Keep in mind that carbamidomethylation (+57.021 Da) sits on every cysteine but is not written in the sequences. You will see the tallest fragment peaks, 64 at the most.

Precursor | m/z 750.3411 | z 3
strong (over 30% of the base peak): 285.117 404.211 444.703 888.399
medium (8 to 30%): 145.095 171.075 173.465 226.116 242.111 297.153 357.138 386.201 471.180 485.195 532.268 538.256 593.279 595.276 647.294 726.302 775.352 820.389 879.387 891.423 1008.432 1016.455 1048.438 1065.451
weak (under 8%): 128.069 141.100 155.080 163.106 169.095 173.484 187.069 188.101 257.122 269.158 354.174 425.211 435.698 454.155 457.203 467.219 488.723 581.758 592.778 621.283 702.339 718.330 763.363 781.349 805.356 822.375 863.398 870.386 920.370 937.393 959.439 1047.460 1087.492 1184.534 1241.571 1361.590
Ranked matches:
1) APPSDWPQEGEIVFDGTEM[Oxidation]K (0.90)
Modified residues: oxidation on M19 | Intensity explained: 13% | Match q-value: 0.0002 | Neutral mass: 2248.001 Da | Stretches of unproven order: A1-P2, P3-Q8, E11-K20
What each peak is:
  1184.534 y10
  592.778 y10²⁺
  1241.571 y11 +G
  621.283 y11²⁺
  169.095 b2 +AP
  879.387 b8
  1008.432 b9 +E
  1065.451 b10 +G
  1047.460 b10-H2O
  1048.438 b10-NH3
  141.100 a2
  593.279 y10²⁺ M+1

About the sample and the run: The sample was prepared from Labeo rohita. Proteomic comparison of intestine tissue of Labeo rohita (rohu) infected with Aeromonas hydrophila versus PBS-injected controls, sampled 48 hours after challenge. Label-free discovery proteomics on four pooled samples per group, with targeted SRM validation. Conditions of this sample: material: intestine tissue; treatment: vehicle (PBS injection); time: 48 hours post infection. For digestion, trypsin was used. Run on Orbitrap Fusion, fragmented with HCD.